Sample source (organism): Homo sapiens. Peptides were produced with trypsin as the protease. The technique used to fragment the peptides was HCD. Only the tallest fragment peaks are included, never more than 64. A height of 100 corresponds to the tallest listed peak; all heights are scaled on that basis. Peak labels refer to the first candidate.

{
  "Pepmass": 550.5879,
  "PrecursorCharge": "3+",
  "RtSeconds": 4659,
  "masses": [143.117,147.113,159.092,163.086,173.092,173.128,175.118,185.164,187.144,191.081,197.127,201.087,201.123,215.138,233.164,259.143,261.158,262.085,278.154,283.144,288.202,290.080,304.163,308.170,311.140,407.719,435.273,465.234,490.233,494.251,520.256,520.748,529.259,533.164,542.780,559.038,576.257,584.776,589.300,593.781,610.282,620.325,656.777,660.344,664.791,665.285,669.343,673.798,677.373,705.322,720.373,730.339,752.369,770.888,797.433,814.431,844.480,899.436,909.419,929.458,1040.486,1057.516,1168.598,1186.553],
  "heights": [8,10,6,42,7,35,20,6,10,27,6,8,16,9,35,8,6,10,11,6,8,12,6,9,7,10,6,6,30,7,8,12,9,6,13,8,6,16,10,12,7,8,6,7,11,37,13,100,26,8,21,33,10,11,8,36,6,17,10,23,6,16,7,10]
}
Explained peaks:
- y1, 175.118
- y2, 288.202
- y3, 435.273
- y5, 677.373
- y6, 814.431
- y6^2, 407.719
- y7, 929.458
- y7^2, 465.234
- y8, 1057.516
- y8^2, 529.259
- y9, 1186.553
- y9^2, 593.781
- y10^2, 673.798
- y11^2, 730.339
- b1, 191.081
- b2, 304.163
- y5-NH3, 660.344
- y8-NH3, 1040.486
- y8-H2O^2, 520.256
- y8-NH3^2, 520.748
- y9-H2O^2, 584.776
- y10-H2O^2, 664.791
- y10-NH3^2, 665.285
- a1, 163.086
- FL-CO internal, 233.164
- FL internal, 261.158
- C[Carbamidomethyl]E-CO internal, 262.085
- C[Carbamidomethyl]E internal, 290.080
- C[Carbamidomethyl]EQD internal, 533.164
Potential peptides:
  [Carbamyl]-FIC[Carbamidomethyl]EQDHQNFLR, 99%
Formula: C71H104N22O22S
Calculated monoisotopic mass: 1648.7416 Da
Mass error: +0.1 ppm
Share of listed intensity explained: 60%
Bond coverage: 10 of 11
Source protein: Heat shock protein 105 kDa (HSPH1, Q92598)
Residues the ladder does not order: Q8-N9